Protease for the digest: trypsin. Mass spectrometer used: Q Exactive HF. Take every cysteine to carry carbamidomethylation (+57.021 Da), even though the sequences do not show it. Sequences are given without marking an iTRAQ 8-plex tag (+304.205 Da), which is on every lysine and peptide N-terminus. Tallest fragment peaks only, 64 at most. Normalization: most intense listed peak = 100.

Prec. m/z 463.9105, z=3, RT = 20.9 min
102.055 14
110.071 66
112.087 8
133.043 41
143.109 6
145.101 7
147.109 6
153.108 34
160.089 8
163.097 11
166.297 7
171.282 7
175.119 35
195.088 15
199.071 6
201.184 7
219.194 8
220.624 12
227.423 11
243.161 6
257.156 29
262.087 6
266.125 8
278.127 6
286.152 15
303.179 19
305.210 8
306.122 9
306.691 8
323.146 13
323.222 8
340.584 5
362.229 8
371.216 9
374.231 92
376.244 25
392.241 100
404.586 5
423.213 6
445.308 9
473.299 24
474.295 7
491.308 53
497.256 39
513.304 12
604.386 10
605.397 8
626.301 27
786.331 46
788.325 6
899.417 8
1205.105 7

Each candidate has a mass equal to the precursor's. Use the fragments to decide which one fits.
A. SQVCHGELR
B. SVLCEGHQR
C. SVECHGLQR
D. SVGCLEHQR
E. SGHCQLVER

Candidate B: SVLCEGHQR.

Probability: 0.99
Identified fragments:
Imm-E 102.055
Imm-H 110.071
Imm-R-NH3 112.087
Imm-C(cam) 133.043
y1 175.119
internal-GH 195.088
y3^2 220.624
internal-HQ 266.125
y2-NH3 286.152
y2 303.179
internal-GHQ 323.146
b1 392.241
y3-NH3 423.213
b2-H2O 473.299
b2 491.308
y4 497.256
b3 604.386
y5 626.301
y6 786.331
y7 899.417